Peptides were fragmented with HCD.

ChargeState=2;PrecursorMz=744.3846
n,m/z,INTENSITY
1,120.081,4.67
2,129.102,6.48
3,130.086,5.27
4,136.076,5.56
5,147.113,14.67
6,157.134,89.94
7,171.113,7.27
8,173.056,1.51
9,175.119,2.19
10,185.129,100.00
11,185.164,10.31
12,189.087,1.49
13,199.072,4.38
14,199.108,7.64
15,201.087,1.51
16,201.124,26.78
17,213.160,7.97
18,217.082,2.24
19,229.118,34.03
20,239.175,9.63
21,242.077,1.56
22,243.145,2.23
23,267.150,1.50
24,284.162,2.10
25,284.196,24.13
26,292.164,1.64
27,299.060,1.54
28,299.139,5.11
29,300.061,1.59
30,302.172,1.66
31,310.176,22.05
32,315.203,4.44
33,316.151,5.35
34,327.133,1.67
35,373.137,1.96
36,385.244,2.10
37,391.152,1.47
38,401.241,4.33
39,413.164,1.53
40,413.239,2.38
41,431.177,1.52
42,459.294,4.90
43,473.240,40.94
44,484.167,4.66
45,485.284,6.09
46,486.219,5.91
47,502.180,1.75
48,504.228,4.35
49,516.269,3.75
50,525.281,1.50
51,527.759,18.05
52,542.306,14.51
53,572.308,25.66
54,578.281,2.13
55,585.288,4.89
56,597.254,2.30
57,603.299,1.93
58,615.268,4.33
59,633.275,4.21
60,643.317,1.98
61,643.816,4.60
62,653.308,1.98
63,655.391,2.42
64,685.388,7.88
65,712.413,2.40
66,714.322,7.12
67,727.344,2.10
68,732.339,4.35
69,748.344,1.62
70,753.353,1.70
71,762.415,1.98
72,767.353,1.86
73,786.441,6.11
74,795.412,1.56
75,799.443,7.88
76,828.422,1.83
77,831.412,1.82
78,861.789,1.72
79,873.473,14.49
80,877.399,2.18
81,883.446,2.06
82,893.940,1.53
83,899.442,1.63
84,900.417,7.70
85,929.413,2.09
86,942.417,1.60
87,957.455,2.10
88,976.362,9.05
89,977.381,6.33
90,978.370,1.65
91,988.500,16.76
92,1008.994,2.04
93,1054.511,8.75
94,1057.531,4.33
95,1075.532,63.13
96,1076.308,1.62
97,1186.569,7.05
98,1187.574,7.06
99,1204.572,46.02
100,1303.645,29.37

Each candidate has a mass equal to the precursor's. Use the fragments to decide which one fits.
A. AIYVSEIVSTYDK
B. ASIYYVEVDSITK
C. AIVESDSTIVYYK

C. Number of matched b and y ions: 3 for A, 1 for B and 14 for C.

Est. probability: 99%
Peak assignments: y1-H2O = 129.102, y1-NH3 = 130.086, Y immonium = 136.076, y1 = 147.113, a2 = 157.134, b2 = 185.129, internal IV-CO = 185.164, internal ST = 189.087, internal ES-H2O = 199.072, internal VE-CO = 201.124, internal IV = 213.160, internal ES = 217.082, internal VE = 229.118, internal STI-H2O = 284.162, b3 = 284.196, y2-H2O = 292.164, internal YY-CO = 299.139, internal STI = 302.172, y2 = 310.176, internal VES = 316.151, internal YY = 327.133, a4 = 385.244, internal STIV = 401.241, b4 = 413.239, internal VESD = 431.177, y3 = 473.240, y4 = 572.308, y11-H2O++ = 643.317, y11-NH3++ = 643.816, y5 = 685.388, y6 = 786.441, y7 = 873.473, y8 = 988.500, y9-H2O = 1057.531, y9 = 1075.532, y10-H2O = 1186.569, y10-H2O isotope = 1187.574, y10 = 1204.572, y11 = 1303.645